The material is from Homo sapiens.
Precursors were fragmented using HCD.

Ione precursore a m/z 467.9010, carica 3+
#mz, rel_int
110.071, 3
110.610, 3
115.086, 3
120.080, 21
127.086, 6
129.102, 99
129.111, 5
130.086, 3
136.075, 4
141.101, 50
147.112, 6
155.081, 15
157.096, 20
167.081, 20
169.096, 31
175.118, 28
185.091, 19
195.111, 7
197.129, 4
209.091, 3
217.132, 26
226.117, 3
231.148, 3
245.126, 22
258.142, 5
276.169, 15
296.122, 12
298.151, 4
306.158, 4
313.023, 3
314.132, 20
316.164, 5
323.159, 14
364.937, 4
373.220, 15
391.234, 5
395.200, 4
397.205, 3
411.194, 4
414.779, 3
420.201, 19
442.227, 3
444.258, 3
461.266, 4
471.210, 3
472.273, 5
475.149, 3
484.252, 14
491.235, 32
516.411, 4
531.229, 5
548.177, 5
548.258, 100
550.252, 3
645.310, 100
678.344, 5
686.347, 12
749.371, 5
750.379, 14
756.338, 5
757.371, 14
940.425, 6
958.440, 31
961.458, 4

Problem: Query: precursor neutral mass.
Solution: 1400.681 Da, the result of (m/z minus 1.00728) times 3.

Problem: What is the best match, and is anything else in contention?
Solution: APFKPSEPGANMR 99%

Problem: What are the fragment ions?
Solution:
ion	m/z
immonium F	120.080
internal-PG-CO	127.086
a2	141.101
internal-PG	155.081
internal-PS-CO	157.096
internal-PS-H2O	167.081
b2	169.096
y1	175.118
internal-PS	185.091
internal-PF-CO	217.132
internal-PGA	226.117
internal-PF	245.126
internal-FK	276.169
internal-PSE-H2O	296.122
b3-H2O	298.151
y2	306.158
internal-PSE	314.132
b3	316.164
y6²⁺	323.159
internal-PFK	373.220
y3	420.201
internal-KPSE	442.227
b4	444.258
y9-NH3²⁺	471.210
y4	491.235
y5-NH3	531.229
y5	548.258
y6	645.310
internal-PFKPSE	686.347
y7-H2O	756.338
y9-H2O	940.425
y9	958.440